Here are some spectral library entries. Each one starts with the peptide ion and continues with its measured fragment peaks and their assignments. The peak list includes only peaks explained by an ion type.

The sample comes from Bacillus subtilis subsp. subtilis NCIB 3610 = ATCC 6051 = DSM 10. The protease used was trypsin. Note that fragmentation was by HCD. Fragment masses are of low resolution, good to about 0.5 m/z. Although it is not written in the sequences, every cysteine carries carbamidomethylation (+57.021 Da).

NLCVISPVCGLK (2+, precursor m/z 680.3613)
228.10(40) [b2+]
242.18(45) [y2-H2O+]
260.09(35) [y2+]
371.07(21) [b3-NH3+]
388.13(67) [b3+]
389.13(20) [b3+ iso1]
477.21(44) [y4+]
487.14(20) [b4+]
671.32(20) [precursor-H2O++]
673.21(74) [y6+]
760.28(93) [y7+]
761.30(21) [y7+ iso1]
873.34(100) [y8+]
874.43(47) [y8+ iso1]
972.45(35) [y9+]
973.51(24) [y9+ iso1]
1132.53(51) [y10+]
1133.44(32) [y10+ iso1]
Assignment confidence: 0.99